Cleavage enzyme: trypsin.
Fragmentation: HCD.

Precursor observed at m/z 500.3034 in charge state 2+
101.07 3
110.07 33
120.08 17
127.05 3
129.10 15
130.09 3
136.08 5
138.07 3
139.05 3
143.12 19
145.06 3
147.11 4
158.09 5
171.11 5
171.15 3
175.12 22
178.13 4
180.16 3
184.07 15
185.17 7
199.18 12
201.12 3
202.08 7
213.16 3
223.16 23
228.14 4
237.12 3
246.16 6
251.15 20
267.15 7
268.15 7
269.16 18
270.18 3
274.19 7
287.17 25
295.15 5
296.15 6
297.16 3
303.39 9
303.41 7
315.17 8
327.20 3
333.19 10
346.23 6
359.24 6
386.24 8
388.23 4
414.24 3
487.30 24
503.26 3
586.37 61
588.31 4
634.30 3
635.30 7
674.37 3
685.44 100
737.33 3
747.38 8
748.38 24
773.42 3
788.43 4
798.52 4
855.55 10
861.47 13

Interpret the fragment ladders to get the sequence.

For precursor m/z 500.3034 and charge 2+: neutral mass 998.592 Da.

We read the y series from the C-terminus, starting from water plus a proton (19.018):
y1 175.12: +156.10 = R
y2 246.16: +71.04 = A
y3 359.24: +113.08 = L/I
y4 487.30: +128.06 = Q
y5 586.37: +99.07 = V
y6 685.44: +99.07 = V
y7 798.52: +113.08 = L/I
y8 855.55: +57.03 = G
Taking the last y ion from MH+ leaves 144.05 = possibly G + S (order not shown)

The b series goes from the N-terminus, and its starting value is a proton (1.007):
b2 145.06: +144.05 = possibly G + S (order not shown)
b3 202.08: +57.02 = G
b4 315.17: +113.09 = L/I
b5 414.24: +99.07 = V

What the steps support is (144.05 Da)GLVVQLAR; they leave the rest open. L stands for leucine or isoleucine, which have the same mass.

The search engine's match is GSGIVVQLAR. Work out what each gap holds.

GS weighs 144.053, for the gap of 144.05.
Total: 998.587 Da calculated, 998.592 Da from the precursor.

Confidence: confident, 99%
Ion assignments: 685.44: y6, 586.37: y5, 287.17: a4, 487.30: y4, 175.12: y1, 143.12: GI-CO internal, 184.07: b3-H2O, 855.55: y8, 386.24: a5, 315.17: b4, 202.08: b3, 185.17: IV-CO internal, 359.24: y3, 246.16: y2, 158.09: y1-NH3, 171.11: GI internal, 228.14: VQ internal, 798.52: y7, 414.24: b5, 127.05: b2-H2O, 213.16: IV internal, 145.06: b2, 297.16: b4-H2O, 101.07: imm(Q), 270.18: GIV internal, 327.20: VVQ internal